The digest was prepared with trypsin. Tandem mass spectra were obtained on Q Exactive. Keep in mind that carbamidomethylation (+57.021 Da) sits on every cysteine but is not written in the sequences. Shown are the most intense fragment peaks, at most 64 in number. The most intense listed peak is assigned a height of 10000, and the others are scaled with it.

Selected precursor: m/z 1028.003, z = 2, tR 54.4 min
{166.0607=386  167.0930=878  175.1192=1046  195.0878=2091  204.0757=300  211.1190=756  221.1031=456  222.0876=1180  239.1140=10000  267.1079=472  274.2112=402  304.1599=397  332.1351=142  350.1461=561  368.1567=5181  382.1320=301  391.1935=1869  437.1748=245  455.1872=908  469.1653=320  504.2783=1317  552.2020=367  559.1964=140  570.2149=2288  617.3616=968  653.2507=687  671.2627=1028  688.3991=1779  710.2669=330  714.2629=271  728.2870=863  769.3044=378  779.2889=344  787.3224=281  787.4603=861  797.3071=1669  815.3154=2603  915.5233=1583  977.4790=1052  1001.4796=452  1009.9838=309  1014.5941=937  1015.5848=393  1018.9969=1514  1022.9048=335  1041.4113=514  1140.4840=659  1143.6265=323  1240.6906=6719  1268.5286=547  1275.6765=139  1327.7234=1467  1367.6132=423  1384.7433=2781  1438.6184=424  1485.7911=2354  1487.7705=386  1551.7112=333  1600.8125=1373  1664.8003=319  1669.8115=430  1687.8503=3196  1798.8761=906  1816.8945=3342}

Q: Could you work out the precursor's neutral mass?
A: 2053.991 Da [(m/z − 1.00728) × 2].

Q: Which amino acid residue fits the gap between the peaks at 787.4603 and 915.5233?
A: With a residue mass of 128.0586, glutamine (Q) matches the gap of 128.0630.

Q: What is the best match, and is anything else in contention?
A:
* THESDTGSPEVQVALLSER (99%)

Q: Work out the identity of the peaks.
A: 239.11 (b2), 1240.69 (y11), 368.16 (b3), 1816.89 (y17), 1687.85 (y16), 1384.74 (y13), 815.32 (b8), 1485.79 (y14), 570.21 (b5), 391.19 (y3), 688.40 (y6), 797.31 (b8-H2O), 915.52 (y8), 1019.00 (p-H2O++), 1327.72 (y12), 1600.81 (y15), 504.28 (y4), 977.48 (y18++), 175.12 (y1), 671.26 (b6), 617.36 (y5), 1014.59 (y9), 455.19 (b4), 1798.88 (y17-H2O), 728.29 (b7), 787.46 (y7), 211.12 (a2), 653.25 (b6-H2O), 1140.48 (b11), 350.15 (b3-H2O), 1268.53 (b12), 1041.41 (b10), 267.11 (int. HE), 221.10 (b2-H2O), 1367.61 (b13), 304.16 (y2), 552.20 (b5-H2O), 710.27 (b7-H2O), 1143.63 (y10), 469.17 (int. HESD), 1664.80 (b16), 787.32 (a8), 437.17 (b4-H2O)

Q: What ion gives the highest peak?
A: m/z 239.1140, ion b2, the first 2 residues (TH), charge 1+.

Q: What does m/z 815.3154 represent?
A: The ion b8 gives the peak at m/z 815.3154; it corresponds to the first 8 residues (THESDTGS), charge 1+.

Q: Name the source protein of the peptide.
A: Small ribosomal subunit protein uS15 (rpsO, Q1DAM2), residues 17 to 35.

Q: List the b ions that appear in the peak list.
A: b2, b3, b4, b5, b6, b7, b8, b10, b11, b12, b13 and b16.